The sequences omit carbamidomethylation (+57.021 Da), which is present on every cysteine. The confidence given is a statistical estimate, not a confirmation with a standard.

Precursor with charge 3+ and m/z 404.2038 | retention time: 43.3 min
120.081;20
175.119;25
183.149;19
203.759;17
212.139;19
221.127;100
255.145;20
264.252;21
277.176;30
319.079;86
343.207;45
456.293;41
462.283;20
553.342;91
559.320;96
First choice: HT(ph)PELPLAPR - 99%
Theoretical neutral mass: 1209.5907 Da | Precursor error: -1.0 ppm | Explained intensity: 52% | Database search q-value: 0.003 | Measured neutral mass: 1209.590 Da | Order not shown by the fragments: H1-T2, P3-L5, A8-P9
Peak assignments: 175.119 = y_1, 255.145 = y_2-NH3, 277.176 = y_5++, 319.079 = b_2, 343.207 = y_3, 456.293 = y_4, 553.342 = y_5

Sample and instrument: Organism(s): Homo sapiens. Sample details: material: cancer cell line. The digest was prepared with trypsin. What were the spectra measured on? Q Exactive Plus.